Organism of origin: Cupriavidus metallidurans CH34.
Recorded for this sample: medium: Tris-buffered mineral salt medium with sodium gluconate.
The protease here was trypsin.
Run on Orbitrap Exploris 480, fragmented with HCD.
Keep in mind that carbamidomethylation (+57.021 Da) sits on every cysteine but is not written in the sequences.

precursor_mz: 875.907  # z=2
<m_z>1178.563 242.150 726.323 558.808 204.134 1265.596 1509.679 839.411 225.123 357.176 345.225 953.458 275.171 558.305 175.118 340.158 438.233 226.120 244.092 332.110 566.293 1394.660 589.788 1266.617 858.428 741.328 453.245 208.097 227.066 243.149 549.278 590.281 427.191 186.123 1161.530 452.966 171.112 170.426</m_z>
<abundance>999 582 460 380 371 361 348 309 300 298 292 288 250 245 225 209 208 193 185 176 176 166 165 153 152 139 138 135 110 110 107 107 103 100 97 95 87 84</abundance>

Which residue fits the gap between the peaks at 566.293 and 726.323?
The interval measures 160.030 and matches cysteine (C) with carbamidomethylation, residue mass 160.031.

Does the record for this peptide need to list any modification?
No.

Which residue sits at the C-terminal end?
K, lysine.

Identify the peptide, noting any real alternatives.
LQDESPQNLCQYAGK (99%)

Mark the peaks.
186.123: y(2)-H2O
204.134: y(2)
225.123: b(2)-NH3
226.120: int(PQ)
242.150: b(2)
244.092: int(QD)
275.171: y(3)
332.110: int(DES)
357.176: b(3)
427.191: int(SPQN)
438.233: y(4)
453.245: int(PQNL)
566.293: y(5)
589.788: y(10)²⁺
726.323: y(6)
839.411: y(7)
953.458: y(8)
1161.530: y(10)-NH3
1178.563: y(10)
1265.596: y(11)
1509.679: y(13)

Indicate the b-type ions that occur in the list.
b2 and b3.

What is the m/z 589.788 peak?
The identity of the m/z 589.788 peak is y(10)²⁺: the last 10 residues (PQNLCQYAGK), charge 2+.